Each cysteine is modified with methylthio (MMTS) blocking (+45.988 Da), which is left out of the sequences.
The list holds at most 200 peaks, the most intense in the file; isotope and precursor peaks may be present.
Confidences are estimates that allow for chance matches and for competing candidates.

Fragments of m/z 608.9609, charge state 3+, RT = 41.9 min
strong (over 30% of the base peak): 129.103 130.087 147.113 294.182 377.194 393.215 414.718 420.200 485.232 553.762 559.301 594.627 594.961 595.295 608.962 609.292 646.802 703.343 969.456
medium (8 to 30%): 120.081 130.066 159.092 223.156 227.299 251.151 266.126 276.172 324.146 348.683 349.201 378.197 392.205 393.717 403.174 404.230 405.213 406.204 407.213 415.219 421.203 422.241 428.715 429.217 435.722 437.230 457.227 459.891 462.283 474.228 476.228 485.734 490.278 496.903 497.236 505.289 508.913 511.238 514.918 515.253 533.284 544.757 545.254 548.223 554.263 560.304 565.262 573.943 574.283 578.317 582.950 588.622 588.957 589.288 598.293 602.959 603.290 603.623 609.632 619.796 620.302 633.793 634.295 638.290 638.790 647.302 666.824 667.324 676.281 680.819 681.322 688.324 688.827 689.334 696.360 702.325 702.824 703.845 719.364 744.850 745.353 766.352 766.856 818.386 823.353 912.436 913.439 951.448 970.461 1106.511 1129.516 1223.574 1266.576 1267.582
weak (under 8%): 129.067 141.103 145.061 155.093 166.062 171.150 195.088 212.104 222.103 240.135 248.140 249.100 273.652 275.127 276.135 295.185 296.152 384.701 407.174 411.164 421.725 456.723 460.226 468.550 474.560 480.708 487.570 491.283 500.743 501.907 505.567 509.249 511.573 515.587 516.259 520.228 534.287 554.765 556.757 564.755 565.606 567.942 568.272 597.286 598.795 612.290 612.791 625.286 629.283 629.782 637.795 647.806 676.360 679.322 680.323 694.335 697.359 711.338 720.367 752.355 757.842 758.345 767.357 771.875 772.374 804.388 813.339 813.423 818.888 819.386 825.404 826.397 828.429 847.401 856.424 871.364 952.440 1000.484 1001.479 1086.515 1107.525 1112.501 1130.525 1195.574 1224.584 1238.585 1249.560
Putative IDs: no confident match
Neutral mass: 1823.861 Da

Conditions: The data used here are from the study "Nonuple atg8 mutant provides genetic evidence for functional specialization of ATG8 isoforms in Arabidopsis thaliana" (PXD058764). The sample was prepared from Arabidopsis thaliana. Sample conditions: strain: Col-0; material: seedlings, 7-day-old; extract: streptavidin pull-down of biotinylated proteins, on-bead trypsin digest. Peptides were produced with trypsin as the protease. Spectra were acquired by HCD fragmentation; the instrument was Orbitrap Exploris 480.